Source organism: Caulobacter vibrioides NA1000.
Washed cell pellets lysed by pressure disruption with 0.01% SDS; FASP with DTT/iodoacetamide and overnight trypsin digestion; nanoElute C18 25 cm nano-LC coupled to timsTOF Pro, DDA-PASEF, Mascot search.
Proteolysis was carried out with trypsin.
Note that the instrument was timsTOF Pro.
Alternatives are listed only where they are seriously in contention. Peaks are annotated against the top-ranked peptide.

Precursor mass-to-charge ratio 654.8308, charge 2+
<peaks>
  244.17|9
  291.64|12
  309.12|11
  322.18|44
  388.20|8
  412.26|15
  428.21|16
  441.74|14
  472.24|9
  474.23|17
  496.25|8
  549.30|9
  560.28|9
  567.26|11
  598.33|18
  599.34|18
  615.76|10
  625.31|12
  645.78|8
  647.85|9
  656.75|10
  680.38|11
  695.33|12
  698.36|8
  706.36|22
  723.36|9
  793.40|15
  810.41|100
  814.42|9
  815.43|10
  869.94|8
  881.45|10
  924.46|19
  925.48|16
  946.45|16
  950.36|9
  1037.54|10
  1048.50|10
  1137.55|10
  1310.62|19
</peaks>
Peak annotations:
| m/z | ion |
|---|---|
| 244.17 | y2 |
| 412.26 | y4 |
| 598.33 | y5 |
| 810.41 | y7 |
| 924.46 | y8 |
| 1037.54 | y9 |
| 793.40 | y7-NH3 |
| 428.21 | AELN internal |
| 567.26 | PDWPA internal |
Candidates:
* AAELNPDWPAPK, probability 99%
Mods: none | Formula: C60H89N15O18 | Monoisotopic mass: 1307.6510 Da | Precursor mass error: -3.0 ppm | Backbone bonds with an ion: 6 of 11 | Measured neutral mass: 1307.647 Da | Order taken from the database: A1-E3, P6-D7, P9-A10, P11-K12